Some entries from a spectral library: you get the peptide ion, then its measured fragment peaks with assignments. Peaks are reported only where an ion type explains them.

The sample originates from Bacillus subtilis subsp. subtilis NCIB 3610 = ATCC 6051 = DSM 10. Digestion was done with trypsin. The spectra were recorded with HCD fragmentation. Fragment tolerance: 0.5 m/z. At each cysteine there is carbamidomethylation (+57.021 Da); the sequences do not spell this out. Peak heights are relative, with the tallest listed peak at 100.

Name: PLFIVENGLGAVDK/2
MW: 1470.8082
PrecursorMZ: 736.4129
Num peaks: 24
211.2 93 b2
244.1 12 y2-H2O
262.1 22 y2
330.2 9 a3
343.1 11 y3-H2O
358.1 100 b3
359.2 15 b3 M+1
361.1 15 y3
432.1 13 y4
443.3 28 a4
471.2 31 b4
472.3 9 b4 M+1
489.2 28 y5
570.2 9 b5
602.2 12 y6
659.3 18 y7
773.4 35 y8
884.3 8 y9-H2O
902.4 36 y9
903.5 12 y9 M+1
1001.5 58 y10
1002.6 18 y10 M+1
1114.6 30 y11
1115.6 12 y11 M+1
Conf.: near certain, 99%

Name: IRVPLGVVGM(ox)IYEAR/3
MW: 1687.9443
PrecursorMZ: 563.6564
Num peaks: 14
242.1 19 a2
246.1 26 y2
368.2 24 b7^2+
538.1 58 y4
539.1 24 y4 M+1
636.4 67 b6
637.4 34 b6 M+1
651.3 38 y5
735.3 100 b7
736.3 46 b7 M+1
834.4 25 b8
835.4 16 b8 M+1
855.3 33 y7
891.5 21 b9
Conf.: near certain, 99%